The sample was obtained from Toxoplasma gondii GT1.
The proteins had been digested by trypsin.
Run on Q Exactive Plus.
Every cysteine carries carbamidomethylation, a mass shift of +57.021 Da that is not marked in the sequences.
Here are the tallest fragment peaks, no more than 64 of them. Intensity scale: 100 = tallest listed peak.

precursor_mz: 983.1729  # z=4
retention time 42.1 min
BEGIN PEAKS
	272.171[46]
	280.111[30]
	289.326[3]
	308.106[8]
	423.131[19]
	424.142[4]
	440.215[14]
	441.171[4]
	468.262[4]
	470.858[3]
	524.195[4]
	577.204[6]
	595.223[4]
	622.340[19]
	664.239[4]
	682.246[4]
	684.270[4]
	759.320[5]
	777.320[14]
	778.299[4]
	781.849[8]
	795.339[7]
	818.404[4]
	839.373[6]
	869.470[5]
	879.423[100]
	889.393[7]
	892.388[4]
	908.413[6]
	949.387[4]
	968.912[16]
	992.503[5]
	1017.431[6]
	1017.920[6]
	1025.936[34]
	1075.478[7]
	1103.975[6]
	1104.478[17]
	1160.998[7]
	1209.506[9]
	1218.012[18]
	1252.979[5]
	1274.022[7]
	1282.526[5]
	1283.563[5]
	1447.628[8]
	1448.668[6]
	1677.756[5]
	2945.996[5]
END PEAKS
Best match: CFDTASLLESNQENNGVNCVDDCGHTIPCPGGVHR
Assignment confidence: almost certain
Precursor mass error: +0.1 ppm
Explained intensity: 70%
Bond coverage: 19 of 34
Taxon: Toxoplasma gondii
Neutral mass: 3928.662 Da
Order taken from the database: C1-F2, T4-A5, E9-Q12, C19-V20, D22-T26, P28-C29, P30-G31, G32-R35
Identified fragments:
BEGIN PEAKS
	272.171[46] "?"
	280.111[30] "a2"
	289.326[3] "?"
	308.106[8] "b2"
	423.131[19] "b3"
	424.142[4] "?"
	440.215[14] "y8(2+)"
	441.171[4] "?"
	468.262[4] "y4"
	470.858[3] "?"
	524.195[4] "?"
	577.204[6] "b5-H2O"
	595.223[4] "b5"
	622.340[19] "y6"
	664.239[4] "b6-H2O"
	682.246[4] "b6"
	684.270[4] "?"
	759.320[5] "?"
	777.320[14] "b7-H2O"
	778.299[4] "?"
	781.849[8] "y14(2+)"
	795.339[7] "b7"
	818.404[4] "?"
	839.373[6] "y15(2+)"
	869.470[5] "?"
	879.423[100] "y8"
	889.393[7] "?"
	892.388[4] "?"
	908.413[6] "b8"
	949.387[4] "?"
	968.912[16] "y17(2+)"
	992.503[5] "y9"
	1017.431[6] "y18-NH3(2+)"
	1017.920[6] "?"
	1025.936[34] "y18(2+)"
	1075.478[7] "y19(2+)"
	1103.975[6] "y20(2+)"
	1104.478[17] "?"
	1160.998[7] "y21(2+)"
	1209.506[9] "y22-NH3(2+)"
	1218.012[18] "y22(2+)"
	1252.979[5] "?"
	1274.022[7] "y23-NH3(2+)"
	1282.526[5] "y23(2+)"
	1283.563[5] "?"
	1447.628[8] "?"
	1448.668[6] "?"
	1677.756[5] "?"
	2945.996[5] "?"
END PEAKS